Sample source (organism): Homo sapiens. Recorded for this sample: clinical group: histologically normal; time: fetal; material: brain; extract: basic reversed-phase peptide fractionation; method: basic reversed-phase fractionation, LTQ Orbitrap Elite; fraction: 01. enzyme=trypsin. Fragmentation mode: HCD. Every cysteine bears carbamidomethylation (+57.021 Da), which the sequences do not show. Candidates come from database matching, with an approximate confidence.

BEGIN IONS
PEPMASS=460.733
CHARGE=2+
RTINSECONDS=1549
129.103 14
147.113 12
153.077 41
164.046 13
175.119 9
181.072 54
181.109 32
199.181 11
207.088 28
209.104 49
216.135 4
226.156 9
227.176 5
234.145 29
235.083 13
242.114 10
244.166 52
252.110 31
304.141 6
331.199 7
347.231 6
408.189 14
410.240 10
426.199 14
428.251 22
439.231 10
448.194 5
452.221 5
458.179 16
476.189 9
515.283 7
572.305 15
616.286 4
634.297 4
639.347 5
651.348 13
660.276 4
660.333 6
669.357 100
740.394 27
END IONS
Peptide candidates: {"[Carbamyl]-HAPGSPSPK": 0.99}
Chemical formula: C39H61N13O13
Monoisotopic mass: 919.4512 Da
Explained intensity: 61%
Backbone bonds with an ion: 8 of 8
Protein: Ankyrin-2 (ANK2, Q01484)
Position in protein: 1818-1826
Protein's organism: Homo sapiens
Fragment matches: y1-H2O+ (129.103) | y1+ (147.113) | a1+ (153.077) | b1+ (181.072) | y2-H2O+ (226.156) | int PGS (242.114) | y2+ (244.166) | b2+ (252.110) | y3+ (331.199) | y4-H2O+ (410.240) | int PGSPS (426.199) | y4+ (428.251) | parent-NH3++ (452.221) | y5+ (515.283) | y6+ (572.305) | y7-H2O+ (651.348) | y7+ (669.357) | y8+ (740.394)